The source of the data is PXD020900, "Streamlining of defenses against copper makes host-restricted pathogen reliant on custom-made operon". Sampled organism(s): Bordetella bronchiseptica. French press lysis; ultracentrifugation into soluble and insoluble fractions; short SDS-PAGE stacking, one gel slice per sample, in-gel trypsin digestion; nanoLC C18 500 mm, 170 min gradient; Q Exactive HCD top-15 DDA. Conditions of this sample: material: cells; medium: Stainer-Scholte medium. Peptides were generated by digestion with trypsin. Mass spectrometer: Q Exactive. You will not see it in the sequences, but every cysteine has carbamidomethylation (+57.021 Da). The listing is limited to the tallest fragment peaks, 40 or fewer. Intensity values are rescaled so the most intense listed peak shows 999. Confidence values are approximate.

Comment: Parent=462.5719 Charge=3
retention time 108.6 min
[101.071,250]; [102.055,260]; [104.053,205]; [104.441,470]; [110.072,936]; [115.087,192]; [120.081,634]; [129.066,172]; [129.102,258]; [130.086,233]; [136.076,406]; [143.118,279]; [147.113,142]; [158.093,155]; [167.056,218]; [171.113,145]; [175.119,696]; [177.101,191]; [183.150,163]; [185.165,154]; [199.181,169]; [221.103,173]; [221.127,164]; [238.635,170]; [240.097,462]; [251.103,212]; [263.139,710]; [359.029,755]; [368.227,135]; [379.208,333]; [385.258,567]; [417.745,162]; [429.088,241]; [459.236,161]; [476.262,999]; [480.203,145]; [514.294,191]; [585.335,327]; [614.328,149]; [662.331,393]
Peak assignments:
Q immonium	101.071
E immonium	102.055
M immonium	104.053
H immonium	110.072
F immonium	120.081
y1-NH3	158.093
y1	175.119
y4^2	238.635
y3	379.208
y4-NH3	459.236
y4	476.262
b4-H2O	480.203
y6	662.331
Sequence: MQHTLLGEPGFR
Posterior probability: 0.90
Competing matches: -
Modifications: none
Formula: C61H96N18O17S
Calculated mass: 1384.6922 Da
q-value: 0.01
Protein's organism: Bordetella bronchiseptica